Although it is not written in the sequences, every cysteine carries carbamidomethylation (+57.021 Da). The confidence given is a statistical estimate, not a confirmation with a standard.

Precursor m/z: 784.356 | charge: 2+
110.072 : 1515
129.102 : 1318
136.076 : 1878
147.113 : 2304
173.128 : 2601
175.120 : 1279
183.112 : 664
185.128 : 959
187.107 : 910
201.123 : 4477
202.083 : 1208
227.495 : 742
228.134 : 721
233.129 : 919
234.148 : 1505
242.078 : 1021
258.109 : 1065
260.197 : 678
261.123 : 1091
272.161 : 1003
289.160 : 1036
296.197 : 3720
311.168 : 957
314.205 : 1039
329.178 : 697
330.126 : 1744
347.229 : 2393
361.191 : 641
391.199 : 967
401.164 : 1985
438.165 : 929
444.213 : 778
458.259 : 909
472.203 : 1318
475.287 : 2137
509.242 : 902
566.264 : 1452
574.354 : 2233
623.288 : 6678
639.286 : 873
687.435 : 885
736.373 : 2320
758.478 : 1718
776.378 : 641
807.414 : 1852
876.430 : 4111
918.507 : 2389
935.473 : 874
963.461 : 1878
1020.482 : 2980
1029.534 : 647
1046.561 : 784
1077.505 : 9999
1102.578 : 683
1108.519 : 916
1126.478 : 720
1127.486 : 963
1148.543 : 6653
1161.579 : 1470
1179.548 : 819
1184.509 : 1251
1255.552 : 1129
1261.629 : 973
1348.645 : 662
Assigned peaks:
| m/z | ion |
|---|---|
| 147.113 | y1 |
| 260.197 | y2 |
| 347.229 | y3 |
| 475.287 | y4 |
| 574.354 | y5 |
| 687.435 | y6 |
| 758.478 | y7 |
| 918.507 | y8 |
| 1046.561 | y9 |
| 1161.579 | y10 |
| 129.102 | y1-H2O |
| 458.259 | y4-NH3 |
| 1029.534 | y9-NH3 |
| 242.078 | b3-H2O |
Candidates, best first: {"GDSM[+15.9949]DQCALVQSIK": "confident"}
Modifications: oxidation on M4 | Share of listed intensity explained: 19% | Protein: Collagen alpha-3(VI) chain (COL6A3, E1BB91) | Organism: Bos taurus | Precursor neutral mass: 1566.697 Da | Order not shown by the fragments: G1-M4

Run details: The sample originates from Bos taurus. Sample conditions: strain: Holstein; material: rumen epithelium. The proteins had been digested by trypsin. The instrument in this experiment was Q Exactive HF; ions were fragmented by HCD.